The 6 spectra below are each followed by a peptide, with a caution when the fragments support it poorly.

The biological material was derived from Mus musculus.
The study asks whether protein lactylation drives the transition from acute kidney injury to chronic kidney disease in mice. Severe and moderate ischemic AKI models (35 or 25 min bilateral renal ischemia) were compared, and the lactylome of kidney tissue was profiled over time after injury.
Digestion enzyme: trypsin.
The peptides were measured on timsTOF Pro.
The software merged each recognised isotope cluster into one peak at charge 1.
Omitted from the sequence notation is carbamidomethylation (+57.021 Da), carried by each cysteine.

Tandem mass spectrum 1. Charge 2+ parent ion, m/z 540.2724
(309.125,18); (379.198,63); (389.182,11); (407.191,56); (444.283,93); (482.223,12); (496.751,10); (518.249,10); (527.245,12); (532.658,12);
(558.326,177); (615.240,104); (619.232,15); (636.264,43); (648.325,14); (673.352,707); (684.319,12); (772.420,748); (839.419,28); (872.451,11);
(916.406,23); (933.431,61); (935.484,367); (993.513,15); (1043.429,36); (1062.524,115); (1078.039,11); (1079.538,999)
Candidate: SGYVDNPK[Lactyl]K
Match confidence: high, 85%
Could also be: none of these [very low, 15%]
Mods: lactylation on K8
Molecular formula: C47H74N12O17
Error: +0.7 ppm
Observed mass: 1078.530 Da
Marked peaks:
* 379.198 = a4
* 389.182 = b4-H2O
* 407.191 = b4
* 444.283 = y3
* 496.751 = y8(2+)
* 527.245 = int(DNPK[Lactyl])
* 558.326 = y4
* 619.232 = b6-NH3
* 636.264 = b6
* 673.352 = y5
* 772.420 = y6
* 916.406 = b8-NH3
* 933.431 = b8
* 935.484 = y7
* 1079.538 = parent

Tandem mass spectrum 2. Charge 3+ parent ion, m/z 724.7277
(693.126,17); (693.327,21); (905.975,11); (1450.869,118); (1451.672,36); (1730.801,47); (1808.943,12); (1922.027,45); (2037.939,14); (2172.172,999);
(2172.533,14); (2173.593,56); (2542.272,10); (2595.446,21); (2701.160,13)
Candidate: HLLLGDFPK[hydroxyisobutyryl]EIHFHVQR
Match confidence: very low, 30%
Could also be: none of these [moderate, 70%]
Observed mass: 2171.161 Da
Marked peaks:
* 1808.943 = y14
* 1922.027 = y15
* 2172.172 = parent

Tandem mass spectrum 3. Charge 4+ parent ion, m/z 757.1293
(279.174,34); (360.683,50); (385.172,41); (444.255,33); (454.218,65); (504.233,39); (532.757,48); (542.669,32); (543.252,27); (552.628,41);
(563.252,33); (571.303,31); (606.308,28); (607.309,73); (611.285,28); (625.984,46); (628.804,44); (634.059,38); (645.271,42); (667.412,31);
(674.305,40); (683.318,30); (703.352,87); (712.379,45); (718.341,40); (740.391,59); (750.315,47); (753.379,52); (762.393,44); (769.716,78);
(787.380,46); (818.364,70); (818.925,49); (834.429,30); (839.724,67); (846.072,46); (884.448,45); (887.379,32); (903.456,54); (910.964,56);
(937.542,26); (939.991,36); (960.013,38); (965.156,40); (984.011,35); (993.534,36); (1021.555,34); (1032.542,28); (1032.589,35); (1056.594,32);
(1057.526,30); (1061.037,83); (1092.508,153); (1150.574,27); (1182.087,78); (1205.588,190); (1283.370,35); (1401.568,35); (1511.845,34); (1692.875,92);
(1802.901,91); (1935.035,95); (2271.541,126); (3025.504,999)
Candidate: HFHALGGWGELQNTIK[hydroxyisobutyryl]TFGESHPFTK
Match confidence: very low, 20%
Could also be: HFHALGGWGELQNTIKTFGESHPFTK[hydroxyisobutyryl] [very low, 15%]; none of these [moderate, 65%]
Positional isomers that this scan does not fully resolve.
Observed mass: 3024.488 Da
Marked peaks under the best match:
* 360.683 = b7(2+)
* 606.308 = b5
* 625.984 = b16(3+)
* 910.964 = y15(2+)
* 1092.508 = b10
* 1150.574 = y10
* 1182.087 = y20(2+)
* 1205.588 = b11
* 1692.875 = y14
* 1802.901 = y15-H2O
* 3025.504 = parent

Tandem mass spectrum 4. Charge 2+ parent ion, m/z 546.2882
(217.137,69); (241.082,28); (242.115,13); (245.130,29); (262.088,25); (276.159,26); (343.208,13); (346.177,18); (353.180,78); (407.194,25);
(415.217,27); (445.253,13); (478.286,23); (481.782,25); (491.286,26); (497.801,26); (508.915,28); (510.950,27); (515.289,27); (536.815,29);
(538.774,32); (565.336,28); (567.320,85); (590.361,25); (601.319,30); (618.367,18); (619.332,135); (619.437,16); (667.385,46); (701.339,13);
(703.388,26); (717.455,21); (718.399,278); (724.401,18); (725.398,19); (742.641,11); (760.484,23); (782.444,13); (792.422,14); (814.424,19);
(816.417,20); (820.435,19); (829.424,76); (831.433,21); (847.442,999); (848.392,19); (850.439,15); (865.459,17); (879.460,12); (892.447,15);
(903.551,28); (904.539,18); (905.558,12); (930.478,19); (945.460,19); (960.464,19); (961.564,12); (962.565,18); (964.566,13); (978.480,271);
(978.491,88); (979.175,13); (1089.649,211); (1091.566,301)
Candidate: LMEVEK[hydroxyisobutyryl]EK
Match confidence: high, 90%
Mods: hydroxyisobutyrylation on K6
Molecular formula: C47H82N10O17S
Error: +3.5 ppm
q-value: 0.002
Observed mass: 1090.562 Da
Marked peaks:
* 217.137 = a2
* 245.130 = b2
* 276.159 = y2
* 346.177 = a3
* 415.217 = y6-H2O(2+)
* 601.319 = y4-H2O
* 619.332 = y4
* 718.399 = y5
* 816.417 = b6
* 829.424 = y6-H2O
* 847.442 = y6
* 945.460 = b7
* 960.464 = y7-H2O
* 978.480 = y7
* 1091.566 = parent

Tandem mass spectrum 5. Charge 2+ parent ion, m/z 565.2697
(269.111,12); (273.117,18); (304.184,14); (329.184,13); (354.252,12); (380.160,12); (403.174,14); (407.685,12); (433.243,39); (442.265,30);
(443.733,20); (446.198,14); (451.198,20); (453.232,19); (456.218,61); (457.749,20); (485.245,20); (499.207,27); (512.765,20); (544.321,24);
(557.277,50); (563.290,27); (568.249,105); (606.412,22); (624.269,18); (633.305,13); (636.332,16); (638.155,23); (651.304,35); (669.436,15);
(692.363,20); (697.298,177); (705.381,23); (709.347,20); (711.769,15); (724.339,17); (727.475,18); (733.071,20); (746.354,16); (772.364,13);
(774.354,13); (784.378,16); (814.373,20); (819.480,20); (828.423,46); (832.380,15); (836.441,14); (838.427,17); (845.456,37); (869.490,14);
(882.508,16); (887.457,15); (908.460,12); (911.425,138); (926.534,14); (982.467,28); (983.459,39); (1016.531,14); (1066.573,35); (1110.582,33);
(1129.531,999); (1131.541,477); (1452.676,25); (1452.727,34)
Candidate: FAK[hydroxyisobutyryl]EFMDR
Match confidence: high, 90%
Mods: hydroxyisobutyrylation on K3
Molecular formula: C51H76N12O15S
Error: -2.2 ppm
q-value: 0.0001
Observed mass: 1128.525 Da
Marked peaks:
* 273.117 = y2-NH3
* 403.174 = y3-H2O
* 433.243 = b3
* 456.218 = y6(2+)
* 568.249 = y4
* 697.298 = y5
* 709.347 = b5
* 911.425 = y6
* 982.467 = y7
* 1129.531 = parent

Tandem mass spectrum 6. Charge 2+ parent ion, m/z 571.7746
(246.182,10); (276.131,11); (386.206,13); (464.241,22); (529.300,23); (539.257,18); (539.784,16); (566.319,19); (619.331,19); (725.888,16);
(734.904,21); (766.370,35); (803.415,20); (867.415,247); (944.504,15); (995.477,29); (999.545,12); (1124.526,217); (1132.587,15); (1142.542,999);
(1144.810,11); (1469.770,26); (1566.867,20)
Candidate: FQTM[Oxidation]EEK[hydroxyisobutyryl]K
Match confidence: moderate, 75%
Could also be: FQTM[Oxidation]EEKK[hydroxyisobutyryl] [very low, 10%]
Positional isomers that this scan does not fully resolve.
Observed mass: 1141.535 Da
Marked peaks under the best match:
* 276.131 = b2
* 619.331 = y4
* 766.370 = y5
* 803.415 = y6-CH4SO
* 867.415 = y6
* 995.477 = y7
* 1142.542 = parent